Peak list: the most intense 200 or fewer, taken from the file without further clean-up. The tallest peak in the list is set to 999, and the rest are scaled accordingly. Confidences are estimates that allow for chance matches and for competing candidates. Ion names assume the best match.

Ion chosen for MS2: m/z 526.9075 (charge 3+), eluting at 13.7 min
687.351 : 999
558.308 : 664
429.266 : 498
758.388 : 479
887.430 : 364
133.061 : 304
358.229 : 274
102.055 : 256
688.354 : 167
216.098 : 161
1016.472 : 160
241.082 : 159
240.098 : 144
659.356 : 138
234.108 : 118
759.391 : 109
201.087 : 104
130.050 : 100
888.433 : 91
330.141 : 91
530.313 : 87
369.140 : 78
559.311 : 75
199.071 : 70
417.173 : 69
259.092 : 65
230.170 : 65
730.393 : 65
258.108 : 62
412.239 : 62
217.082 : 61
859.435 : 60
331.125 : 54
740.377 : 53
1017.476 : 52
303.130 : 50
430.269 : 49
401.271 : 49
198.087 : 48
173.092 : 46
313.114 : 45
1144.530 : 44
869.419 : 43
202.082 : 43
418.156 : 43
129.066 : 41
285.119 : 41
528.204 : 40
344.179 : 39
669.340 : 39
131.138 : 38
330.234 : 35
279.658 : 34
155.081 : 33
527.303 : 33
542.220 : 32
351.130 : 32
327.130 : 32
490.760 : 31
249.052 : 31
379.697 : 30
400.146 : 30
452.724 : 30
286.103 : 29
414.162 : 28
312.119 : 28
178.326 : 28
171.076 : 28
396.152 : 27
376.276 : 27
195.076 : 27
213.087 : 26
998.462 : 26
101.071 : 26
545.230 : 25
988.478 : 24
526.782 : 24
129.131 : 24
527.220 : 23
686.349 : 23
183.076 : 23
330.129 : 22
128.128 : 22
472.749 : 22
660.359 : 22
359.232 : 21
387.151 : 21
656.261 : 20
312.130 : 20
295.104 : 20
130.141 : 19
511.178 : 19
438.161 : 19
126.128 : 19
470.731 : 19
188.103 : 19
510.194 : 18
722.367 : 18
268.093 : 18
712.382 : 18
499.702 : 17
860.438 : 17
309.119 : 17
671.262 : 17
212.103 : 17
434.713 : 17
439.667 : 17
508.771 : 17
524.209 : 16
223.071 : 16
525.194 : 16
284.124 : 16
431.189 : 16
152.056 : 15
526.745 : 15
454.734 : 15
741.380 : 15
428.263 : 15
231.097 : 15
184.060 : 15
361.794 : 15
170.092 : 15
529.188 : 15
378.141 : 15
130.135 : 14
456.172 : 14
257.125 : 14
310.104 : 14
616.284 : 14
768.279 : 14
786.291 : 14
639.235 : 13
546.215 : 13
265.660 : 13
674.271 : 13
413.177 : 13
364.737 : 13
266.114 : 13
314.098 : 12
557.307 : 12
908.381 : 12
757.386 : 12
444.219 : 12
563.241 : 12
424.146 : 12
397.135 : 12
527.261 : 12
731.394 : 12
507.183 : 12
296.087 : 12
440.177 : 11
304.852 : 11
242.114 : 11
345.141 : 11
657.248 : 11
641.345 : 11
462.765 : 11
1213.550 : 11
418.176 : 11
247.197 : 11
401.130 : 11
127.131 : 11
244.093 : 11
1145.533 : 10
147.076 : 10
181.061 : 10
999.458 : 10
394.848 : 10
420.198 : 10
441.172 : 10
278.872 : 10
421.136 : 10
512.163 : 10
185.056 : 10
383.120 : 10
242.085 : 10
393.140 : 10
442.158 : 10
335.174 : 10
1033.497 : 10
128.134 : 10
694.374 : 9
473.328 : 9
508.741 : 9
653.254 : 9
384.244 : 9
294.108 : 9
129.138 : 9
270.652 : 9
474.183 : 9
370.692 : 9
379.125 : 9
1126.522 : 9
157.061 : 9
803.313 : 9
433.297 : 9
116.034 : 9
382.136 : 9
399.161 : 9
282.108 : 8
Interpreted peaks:
ion	m/z
y1	133.06
y2	234.11
y5	563.24
b1	358.23
b2	429.27
b3	558.31
b4	687.35
b5	758.39
b6	887.43
b7	1016.47
b8	1144.53
y1-NH3	116.03
y2-H2O	216.10
y2-NH3	217.08
y3-H2O	330.14
y3-NH3	331.13
y4-H2O	417.17
y4-NH3	418.16
y5-H2O	545.23
y5-NH3	546.22
y6-H2O	674.27
y7-H2O	803.31
b2-NH3	412.24
b4-H2O	669.34
b5-H2O	740.38
b6-H2O	869.42
b7-H2O	998.46
b8-H2O	1126.52
b9-H2O	1213.55
a1	330.23
a2	401.27
a3	530.31
a4	659.36
a5	730.39
a6	859.44
a7	988.48
int(AE-CO)	173.09
int(AE-H2O)	183.08
int(AE)	201.09
int(SN)	202.08
int(EE-CO)	231.10
int(EQ-H2O)	240.10
int(EE-H2O)	241.08
int(EQ)	258.11
int(EE)	259.09
int(SNT-H2O)	285.12
int(SNT)	303.13
int(AEE-H2O)	312.12
int(EQS-H2O)	327.13
int(AEE)	330.13
int(EQS)	345.14
int(EEQ-H2O)	369.14
int(EEQ)	387.15
int(QSNT)	431.19
int(EEQS)	474.18
imm(Q)	101.07
imm(E)	102.06
cleaved tag	230.17
tag reporter	126.13
tag reporter	127.13
tag reporter	128.13
tag reporter	128.13
tag reporter	129.13
tag reporter	129.14
tag reporter	130.14
tag reporter	130.14
tag reporter	131.14
int(EE-H2O) isotope	242.09
b1 isotope	359.23
y4-H2O isotope	418.18
b2 isotope	430.27
b3 isotope	559.31
a4 isotope	660.36
b4 isotope	688.35
a5 isotope	731.39
b5-H2O isotope	741.38
b5 isotope	759.39
a6 isotope	860.44
b6 isotope	888.43
b7-H2O isotope	999.46
b7 isotope	1017.48
b8 isotope	1145.53
Best match: [TMT6plex]-QAEEAEEQSNTN
Reliability: very strong
PTMs: a TMT 6/10/11-plex tag on the N-terminus
Calculated mass: 1577.7008 Da
Cleavages seen: 10 of 11
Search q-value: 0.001
Neutral mass: 1577.701 Da
Cleavage: one end was not made by the enzyme
Stretches of unproven order: S9-N10

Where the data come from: In terms of species, the sample is from Mus musculus. The protease here was trypsin. The spectra were recorded on Orbitrap Fusion Lumos.